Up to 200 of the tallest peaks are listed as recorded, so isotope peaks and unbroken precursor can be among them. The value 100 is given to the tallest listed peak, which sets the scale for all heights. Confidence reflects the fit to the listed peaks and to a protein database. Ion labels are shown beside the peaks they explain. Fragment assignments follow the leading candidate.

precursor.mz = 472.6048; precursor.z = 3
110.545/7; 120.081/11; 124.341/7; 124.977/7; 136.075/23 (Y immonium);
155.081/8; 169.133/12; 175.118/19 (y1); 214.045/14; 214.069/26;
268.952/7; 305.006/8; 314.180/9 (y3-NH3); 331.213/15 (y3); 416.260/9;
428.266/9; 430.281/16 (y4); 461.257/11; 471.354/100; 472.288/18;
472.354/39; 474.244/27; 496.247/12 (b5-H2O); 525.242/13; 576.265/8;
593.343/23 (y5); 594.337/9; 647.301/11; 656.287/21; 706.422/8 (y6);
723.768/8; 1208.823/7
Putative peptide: EAGKQPVLYVVGR, 0.90
PTMs: none
Mass error: -0.5 ppm
Intensity explained: 24%
Backbone bonds with an ion: 5 of 12
Organism: Mycobacterium tuberculosis
Order taken from the database: E1-V7, V11-G12

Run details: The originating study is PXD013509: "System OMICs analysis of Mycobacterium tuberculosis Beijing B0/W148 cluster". Organism: Mycobacterium tuberculosis. Sample conditions: material: cells; medium: Middlebrook 7H9 with OADC; extract: whole-cell lysate, in-gel trypsin digest. The protease here was trypsin. The mass spectrometer was Q Exactive.